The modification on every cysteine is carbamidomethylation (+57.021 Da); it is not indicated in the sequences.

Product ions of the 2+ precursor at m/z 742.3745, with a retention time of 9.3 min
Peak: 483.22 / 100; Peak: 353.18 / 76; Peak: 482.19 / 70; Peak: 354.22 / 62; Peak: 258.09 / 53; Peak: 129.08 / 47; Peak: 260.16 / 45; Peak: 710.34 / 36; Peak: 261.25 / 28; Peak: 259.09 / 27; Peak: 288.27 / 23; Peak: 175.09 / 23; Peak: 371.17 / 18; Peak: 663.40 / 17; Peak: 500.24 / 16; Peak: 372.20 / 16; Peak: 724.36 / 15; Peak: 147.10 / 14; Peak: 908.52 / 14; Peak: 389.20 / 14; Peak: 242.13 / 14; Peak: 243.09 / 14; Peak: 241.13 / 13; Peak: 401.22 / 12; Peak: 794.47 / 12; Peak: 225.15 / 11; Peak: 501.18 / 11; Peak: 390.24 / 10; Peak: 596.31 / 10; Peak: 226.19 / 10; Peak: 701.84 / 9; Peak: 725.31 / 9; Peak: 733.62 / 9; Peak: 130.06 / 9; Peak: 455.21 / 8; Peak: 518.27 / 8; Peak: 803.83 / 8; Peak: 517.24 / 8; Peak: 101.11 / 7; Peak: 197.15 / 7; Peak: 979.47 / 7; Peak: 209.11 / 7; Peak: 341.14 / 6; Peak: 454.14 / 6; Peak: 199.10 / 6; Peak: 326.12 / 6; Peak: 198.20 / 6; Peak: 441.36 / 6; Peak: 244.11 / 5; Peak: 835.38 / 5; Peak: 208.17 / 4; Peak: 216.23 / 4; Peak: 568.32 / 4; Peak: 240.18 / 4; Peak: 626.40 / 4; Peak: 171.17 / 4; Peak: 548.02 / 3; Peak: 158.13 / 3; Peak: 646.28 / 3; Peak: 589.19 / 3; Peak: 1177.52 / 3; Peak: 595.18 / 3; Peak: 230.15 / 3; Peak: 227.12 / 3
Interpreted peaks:
y1 +R 175.09
y2 +L 288.27
y3 +L 401.22
y4 +V 500.24
y5 +Y 663.40
y6 +M 794.47
y7 +N 908.52
y7²⁺ 455.21
y8 +A 979.47
b2 +KN 243.09
y1-NH3 158.13
y4-H2O 482.19
b2-H2O 225.15
b3-NH3 341.14
a1 101.11
p-H2O²⁺ 733.62
Likeliest peptide: KNDM(+15.99)ANMYVLLR (confidence 0.99)
Precursor error: +1.4 ppm
Backbone bonds with an ion: 9 of 11
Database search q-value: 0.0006
Observed mass: 1482.734 Da
Order taken from the database: K1-N2, D3-M4

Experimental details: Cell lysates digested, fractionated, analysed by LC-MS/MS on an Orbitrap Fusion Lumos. Digestion was done with trypsin. MS used: Orbitrap Fusion Lumos. MS2 resolution: low (0.5 m/z tolerance).